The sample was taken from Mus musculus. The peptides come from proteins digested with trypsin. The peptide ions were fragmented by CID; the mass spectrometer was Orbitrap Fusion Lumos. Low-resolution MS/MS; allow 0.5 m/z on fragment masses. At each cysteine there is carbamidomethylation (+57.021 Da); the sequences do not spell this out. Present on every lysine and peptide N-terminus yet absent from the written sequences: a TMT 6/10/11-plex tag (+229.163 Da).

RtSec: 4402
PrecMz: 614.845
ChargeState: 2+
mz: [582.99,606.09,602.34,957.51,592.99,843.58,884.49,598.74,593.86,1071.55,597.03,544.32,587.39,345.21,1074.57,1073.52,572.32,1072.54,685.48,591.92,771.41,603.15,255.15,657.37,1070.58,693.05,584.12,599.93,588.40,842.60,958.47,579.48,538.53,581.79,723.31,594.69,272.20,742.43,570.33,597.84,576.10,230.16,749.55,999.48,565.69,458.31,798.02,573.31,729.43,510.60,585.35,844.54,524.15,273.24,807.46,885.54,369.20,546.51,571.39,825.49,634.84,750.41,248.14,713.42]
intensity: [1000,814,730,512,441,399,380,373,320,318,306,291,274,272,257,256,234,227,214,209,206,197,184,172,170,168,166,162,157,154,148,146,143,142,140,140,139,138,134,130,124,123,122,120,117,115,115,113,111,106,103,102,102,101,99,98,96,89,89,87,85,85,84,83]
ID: DLNLGTNPR 0.99
Mods: only the fixed ones | Elemental formula: C49[13C]4H90N15[15N]O17 | Share of listed intensity explained: 35% | Cleavages seen: 7 of 8 | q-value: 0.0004 | From protein: Up-regulator of cell proliferation (Urgcp, Q5NCI0) | Observed mass: 1227.675 Da
Explained peaks: 255.15 (y2-NH3); 272.20 (y2); 345.21 (b1); 369.20 (y3-NH3); 458.31 (b2); 544.32 (y5 or a3); 572.32 (b3); 573.31 (b3 isotope); 606.09 (precursor-H2O(2+)); 657.37 (y6); 685.48 (b4); 742.43 (b5); 771.41 (y7); 825.49 (b6-H2O); 843.58 (b6); 844.54 (b6 isotope); 884.49 (y8); 885.54 (y8 isotope); 957.51 (b7); 958.47 (b7 isotope)